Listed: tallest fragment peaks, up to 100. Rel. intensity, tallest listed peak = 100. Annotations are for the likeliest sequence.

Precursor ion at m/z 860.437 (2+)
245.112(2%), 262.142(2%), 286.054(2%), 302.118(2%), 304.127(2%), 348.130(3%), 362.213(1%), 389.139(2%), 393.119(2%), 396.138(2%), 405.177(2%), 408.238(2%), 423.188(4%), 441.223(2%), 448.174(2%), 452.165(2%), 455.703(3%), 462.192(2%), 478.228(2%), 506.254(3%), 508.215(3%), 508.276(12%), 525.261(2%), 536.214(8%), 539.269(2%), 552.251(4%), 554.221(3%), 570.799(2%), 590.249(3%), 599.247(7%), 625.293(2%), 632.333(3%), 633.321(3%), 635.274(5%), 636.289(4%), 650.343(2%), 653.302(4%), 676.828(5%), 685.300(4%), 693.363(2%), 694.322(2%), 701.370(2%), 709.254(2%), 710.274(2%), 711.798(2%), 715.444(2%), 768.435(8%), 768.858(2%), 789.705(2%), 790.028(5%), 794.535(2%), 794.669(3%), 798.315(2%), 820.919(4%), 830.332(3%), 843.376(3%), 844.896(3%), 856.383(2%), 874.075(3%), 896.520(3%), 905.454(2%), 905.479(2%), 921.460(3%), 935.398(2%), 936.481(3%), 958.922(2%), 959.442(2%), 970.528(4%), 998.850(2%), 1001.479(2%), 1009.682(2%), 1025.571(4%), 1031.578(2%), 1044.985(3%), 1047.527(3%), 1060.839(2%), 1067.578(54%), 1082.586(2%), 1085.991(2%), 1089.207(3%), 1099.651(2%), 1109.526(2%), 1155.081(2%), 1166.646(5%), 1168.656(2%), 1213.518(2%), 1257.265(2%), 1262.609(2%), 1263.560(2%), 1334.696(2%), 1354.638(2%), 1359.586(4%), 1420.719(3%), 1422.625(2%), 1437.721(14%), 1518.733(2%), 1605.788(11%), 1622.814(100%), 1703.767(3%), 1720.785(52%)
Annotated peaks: y9 at 1067.578, b5-H2O at 536.214, y10 at 1166.646, y8 at 970.528, b6 at 653.302, b4 at 423.188, y5 at 632.333, b4-H2O at 405.177, y2-NH3 at 245.112, y2 at 262.142
Top candidate: TSFSMVPPLQQELDK
Confidence: high, 90%
Next best: n/a
Modified residues: none
Monoisotopic mass: 1718.8549 Da
Intensity explained: 18%
Backbone bonds with an ion: 6 of 14
Order not fixed by the main ion series: T1-S4, P8-Q10, Q11-L13, D14-K15

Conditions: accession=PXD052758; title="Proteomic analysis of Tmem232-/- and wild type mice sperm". Source species: Mus musculus. The study asks how loss of the transmembrane protein TMEM232 causes immotile, malformed sperm and male infertility in mice. Sperm from caudal epididymides of three Tmem232 knockout and three wild-type adult mice were compared by TMT-labelled quantitative proteomics. Conditions of this sample: material: sperm from caudal epididymis; time: 8 weeks old; multiplexed genotypes: Tmem232 knockout and wild type. For digestion, trypsin was used. The spectra were recorded on timsTOF Pro. These are deconvoluted peaks, so an ion of higher charge, the precursor included, can appear at its 1+ m/z.